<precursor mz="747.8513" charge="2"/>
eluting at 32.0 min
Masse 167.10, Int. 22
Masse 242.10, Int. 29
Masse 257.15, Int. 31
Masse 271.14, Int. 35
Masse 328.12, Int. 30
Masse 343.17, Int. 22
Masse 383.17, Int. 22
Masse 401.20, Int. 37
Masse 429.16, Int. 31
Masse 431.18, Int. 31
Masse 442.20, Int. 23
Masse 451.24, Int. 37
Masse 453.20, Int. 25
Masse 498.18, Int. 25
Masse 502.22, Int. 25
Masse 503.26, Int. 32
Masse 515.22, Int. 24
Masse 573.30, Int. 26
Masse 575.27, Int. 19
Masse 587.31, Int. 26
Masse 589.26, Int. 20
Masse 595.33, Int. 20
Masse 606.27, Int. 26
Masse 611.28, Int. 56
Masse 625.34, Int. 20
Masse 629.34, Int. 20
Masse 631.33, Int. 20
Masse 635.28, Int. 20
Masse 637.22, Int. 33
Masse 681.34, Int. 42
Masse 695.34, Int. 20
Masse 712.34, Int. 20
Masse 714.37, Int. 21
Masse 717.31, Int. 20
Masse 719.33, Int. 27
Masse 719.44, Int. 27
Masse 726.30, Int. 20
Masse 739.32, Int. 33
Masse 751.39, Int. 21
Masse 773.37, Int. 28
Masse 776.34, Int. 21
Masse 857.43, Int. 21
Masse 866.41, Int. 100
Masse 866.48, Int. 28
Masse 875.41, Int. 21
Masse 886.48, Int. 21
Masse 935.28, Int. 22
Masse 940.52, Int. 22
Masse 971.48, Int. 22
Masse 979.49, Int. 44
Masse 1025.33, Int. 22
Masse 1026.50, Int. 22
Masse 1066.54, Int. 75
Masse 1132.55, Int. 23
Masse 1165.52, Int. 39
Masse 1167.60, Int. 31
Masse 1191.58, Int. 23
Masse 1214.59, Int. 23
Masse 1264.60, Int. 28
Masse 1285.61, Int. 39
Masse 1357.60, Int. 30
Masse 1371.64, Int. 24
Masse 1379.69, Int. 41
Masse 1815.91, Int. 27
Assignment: DPDTSLFINVCRD
Estimated probability: 99%
Mods: none; Chemical formula: C63H99N17O23S; Precursor error: +4.0 ppm; Explained intensity: 27%; Bond coverage: 8 of 12; Neutral mass: 1493.688 Da
Fragment annotation:
328.12: b3
429.16: b4
498.18: b5-H2O
606.27: y5
681.34: b12^2
776.34: b7
866.41: y7
979.49: y8
1066.54: y9
1167.60: y10
1264.60: y11-H2O
1379.69: y12

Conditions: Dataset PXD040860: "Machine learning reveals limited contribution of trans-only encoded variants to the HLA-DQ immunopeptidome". The sample comes from Homo sapiens. Conditions of this sample: run type: fraction series; strain: IHW09031; material: HLA-homozygous B lymphoblastoid cells; medium: RPMI with 15% fetal bovine serum and sodium pyruvate; extract: HLA-DQ-bound peptides (SPVL3 antibody affinity eluate); fraction: RP-HPLC fraction 23. Note that the peptides were measured with no protease digestion. The data come from TripleTOF 5600.